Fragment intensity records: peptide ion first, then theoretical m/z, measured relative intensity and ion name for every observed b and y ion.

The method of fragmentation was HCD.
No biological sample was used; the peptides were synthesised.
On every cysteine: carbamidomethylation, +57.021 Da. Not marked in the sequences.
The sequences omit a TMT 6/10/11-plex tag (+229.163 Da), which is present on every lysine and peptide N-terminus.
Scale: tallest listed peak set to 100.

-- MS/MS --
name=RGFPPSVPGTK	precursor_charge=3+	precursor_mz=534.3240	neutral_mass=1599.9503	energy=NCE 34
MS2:
295.684=3.0 (b3^2+)
316.202=89.0 (y4^2+)
344.211=13.0 (b4^2+)
365.737=2.0 (y5^2+)
376.276=13.0 (y1)
386.271=2.0 (b1)
392.737=11.0 (b5^2+)
436.253=60.0 (b6^2+)
485.787=48.0 (b7^2+)
506.305=4.0 (y8^2+)
562.824=3.0 (b9^2+)
590.361=4.0 (b3)
631.398=100.0 (y4)
730.466=2.0 (y5)
817.498=2.0 (y6)
871.499=17.0 (b6)
914.551=1.0 (y7)
970.567=17.0 (b7)

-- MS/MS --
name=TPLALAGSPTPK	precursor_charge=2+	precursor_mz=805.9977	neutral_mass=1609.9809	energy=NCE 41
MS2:
331.218=50.0 (b1)
376.276=12.0 (y1)
428.271=1.0 (b2)
473.328=100.0 (y2)
541.355=21.0 (b3)
574.376=5.0 (y3)
612.392=36.0 (b4)
671.429=28.0 (y4)
725.476=16.0 (b5)
758.461=8.0 (y5)
796.513=8.0 (b6)
815.482=12.0 (y6)
853.534=7.0 (b7)
886.520=10.0 (y7)
940.567=6.0 (b8)
999.604=5.0 (y8)
1070.641=3.0 (y9)
1280.778=3.0 (y11)

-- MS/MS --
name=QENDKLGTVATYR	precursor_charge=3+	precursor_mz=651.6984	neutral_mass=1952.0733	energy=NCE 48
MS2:
175.119=100.0 (y1)
338.182=18.0 (y2)
358.229=47.0 (b1)
439.230=9.0 (y3)
487.271=24.0 (b2)
510.267=12.0 (y4)
537.303=27.0 (b5^2+)
593.845=7.0 (b6^2+)
601.314=11.0 (b3)
609.336=7.0 (y5)
622.356=18.0 (b7^2+)
672.880=12.0 (b8^2+)
710.383=3.0 (y6)
716.341=42.0 (b4)
722.414=3.0 (b9^2+)
767.405=14.0 (y7)
880.489=7.0 (y8)
1073.599=1.0 (b5)

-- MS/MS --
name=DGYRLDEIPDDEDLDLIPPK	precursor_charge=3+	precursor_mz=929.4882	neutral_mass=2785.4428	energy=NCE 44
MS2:
237.168=6.0 (y2^2+)
285.694=4.0 (y3^2+)
345.197=15.0 (b1)
361.195=7.0 (b4^2+)
376.276=100.0 (y1)
402.219=5.0 (b2)
473.328=94.0 (y2)
475.251=34.0 (b6^2+)
539.772=21.0 (b7^2+)
565.282=8.0 (b3)
570.381=42.0 (y3)
596.314=4.0 (b8^2+)
644.840=1.0 (b9^2+)
683.465=1.0 (y4)
702.354=6.0 (b10^2+)
721.383=4.0 (b4)
759.867=10.0 (b11^2+)
824.389=2.0 (b12^2+)
834.467=1.0 (b5)
881.902=3.0 (b13^2+)
949.494=17.0 (b6)
995.958=2.0 (b15^2+)
1033.541=3.0 (y16^2+)
1078.537=13.0 (b7)
1191.621=3.0 (b8)
1403.700=2.0 (b10)
1518.727=2.0 (b11)
1762.797=2.0 (b13)

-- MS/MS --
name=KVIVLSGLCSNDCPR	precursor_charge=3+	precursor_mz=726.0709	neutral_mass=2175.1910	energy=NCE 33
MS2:
175.119=15.0 (y1)
272.172=11.0 (y2)
294.218=13.0 (b1^2+)
343.752=42.0 (b2^2+)
400.294=100.0 (b3^2+)
432.202=51.0 (y3)
449.828=99.0 (b4^2+)
454.671=5.0 (y7^2+)
506.370=64.0 (b5^2+)
511.213=1.0 (y8^2+)
547.229=4.0 (y4)
549.886=37.0 (b6^2+)
578.397=43.0 (b7^2+)
583.240=2.0 (y10^2+)
587.428=6.0 (b1)
634.939=26.0 (b8^2+)
661.272=8.0 (y5)
686.497=5.0 (b2)
714.954=13.0 (b9^2+)
748.304=25.0 (y6)
758.470=4.0 (b10^2+)
799.581=10.0 (b3)
815.492=5.0 (b11^2+)
873.005=20.0 (b12^2+)
898.649=9.0 (b4)
908.335=29.0 (y7)
953.021=4.0 (b13^2+)
1001.547=3.0 (b14^2+)
1011.733=3.0 (b5)
1021.419=6.0 (y8)
1078.440=24.0 (y9)
1098.765=4.0 (b6)
1155.786=5.0 (b7)
1165.472=35.0 (y10)
1268.871=3.0 (b8)
1278.557=18.0 (y11)
1377.625=12.0 (y12)
1490.709=5.0 (y13)
1589.777=2.0 (y14)

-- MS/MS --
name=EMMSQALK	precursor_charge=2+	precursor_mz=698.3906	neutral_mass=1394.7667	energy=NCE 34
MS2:
359.213=90.0 (b1)
376.276=100.0 (y1)
489.360=39.0 (y2)
490.253=45.0 (b2)
560.397=36.0 (y3)
621.294=50.0 (b3)
688.456=23.0 (y4)
708.326=13.0 (b4)
775.488=34.0 (y5)
836.384=39.0 (b5)
906.528=26.0 (y6)
907.422=52.0 (b6)
1020.506=43.0 (b7)
1037.568=55.0 (y7)

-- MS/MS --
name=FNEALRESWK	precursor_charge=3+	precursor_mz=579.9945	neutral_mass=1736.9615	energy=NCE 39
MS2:
281.681=2.0 (y2^2+)
325.197=2.0 (y3^2+)
376.276=87.0 (y1)
377.239=17.0 (b1)
467.769=5.0 (y5^2+)
480.777=27.0 (b6^2+)
491.282=24.0 (b2)
524.311=7.0 (y6^2+)
559.830=68.0 (y7^2+)
562.355=45.0 (y2)
588.814=10.0 (b8^2+)
620.324=75.0 (b3)
624.351=9.0 (y8^2+)
649.387=50.0 (y3)
681.372=24.0 (y9^2+)
691.361=100.0 (b4)
778.430=46.0 (y4)
804.445=24.0 (b5)

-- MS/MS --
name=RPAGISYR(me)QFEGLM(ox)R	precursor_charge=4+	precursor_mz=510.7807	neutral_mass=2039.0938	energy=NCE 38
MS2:
175.119=100.0 (y1)
193.639=50.0 (b1^2+)
242.166=3.0 (b2^2+)
277.684=5.0 (b3^2+)
306.195=21.0 (b4^2+)
322.154=5.0 (y2)
362.737=15.0 (b5^2+)
382.231=40.0 (b8^3+)
386.271=19.0 (b1)
406.253=67.0 (b6^2+)
424.917=19.0 (b9^3+)
473.940=12.0 (b10^3+)
487.785=71.0 (b7^2+)
492.260=29.0 (y4)
516.954=53.0 (b11^3+)
535.961=93.0 (b12^3+)
572.843=3.0 (b8^2+)
573.656=76.0 (b13^3+)
615.308=3.0 (y9^2+)
622.668=10.0 (b14^3+)
658.824=18.0 (y10^2+)
715.366=4.0 (y11^2+)
743.877=5.0 (y12^2+)
768.371=7.0 (y6)
774.928=5.0 (b11^2+)
779.396=5.0 (y13^2+)
803.439=33.0 (b12^2+)
811.499=5.0 (b6)
859.981=11.0 (b13^2+)

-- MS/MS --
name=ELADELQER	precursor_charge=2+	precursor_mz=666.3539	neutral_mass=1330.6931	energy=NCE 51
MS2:
175.119=87.0 (y1)
273.156=1.0 (y4^2+)
304.162=10.0 (y2)
359.213=93.0 (b1)
432.220=4.0 (y3)
472.297=48.0 (b2)
543.334=24.0 (b3)
545.304=11.0 (y4)
658.361=100.0 (b4)
674.347=12.0 (y5)
787.404=13.0 (b5)
860.411=2.0 (y7)

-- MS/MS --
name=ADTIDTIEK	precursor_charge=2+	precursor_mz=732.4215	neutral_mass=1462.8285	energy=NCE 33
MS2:
301.207=30.0 (b1)
376.276=58.0 (y1)
416.234=88.0 (b2)
505.318=36.0 (y2)
517.282=33.0 (b3)
618.402=16.0 (y3)
630.366=28.0 (b4)
719.450=91.0 (y4)
745.393=100.0 (b5)
834.477=41.0 (y5)
846.441=32.0 (b6)
947.561=16.0 (y6)
959.525=28.0 (b7)
1048.609=50.0 (y7)
1088.567=35.0 (b8)
1163.636=25.0 (y8)

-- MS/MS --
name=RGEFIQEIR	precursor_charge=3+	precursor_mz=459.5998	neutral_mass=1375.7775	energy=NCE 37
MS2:
175.119=54.0 (y1)
193.639=7.0 (b1^2+)
222.150=4.0 (b2^2+)
286.671=36.0 (b3^2+)
288.203=82.0 (y2)
360.206=26.0 (b4^2+)
386.271=2.0 (b1)
416.748=27.0 (b5^2+)
417.246=27.0 (y3)
443.293=1.0 (b2)
480.777=54.0 (b6^2+)
545.304=100.0 (y4)
572.335=8.0 (b3)
601.840=6.0 (b8^2+)
658.388=16.0 (y5)
719.404=11.0 (b4)
805.457=11.0 (y6)
832.488=12.0 (b5)
934.499=4.0 (y7)
960.546=5.0 (b6)
991.521=6.0 (y8)
1089.589=4.0 (b7)

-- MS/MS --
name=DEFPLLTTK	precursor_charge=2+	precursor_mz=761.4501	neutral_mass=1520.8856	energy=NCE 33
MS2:
345.197=56.0 (b1)
376.276=32.0 (y1)
451.300=3.0 (y6^2+)
474.240=87.0 (b2)
477.323=29.0 (y2)
524.834=3.0 (y7^2+)
578.371=50.0 (y3)
621.308=99.0 (b3)
691.455=25.0 (y4)
718.361=10.0 (b4)
804.539=10.0 (y5)
831.445=26.0 (b5)
901.592=100.0 (y6)
944.529=24.0 (b6)
1045.577=9.0 (b7)
1048.660=27.0 (y7)
1146.624=4.0 (b8)
1177.703=16.0 (y8)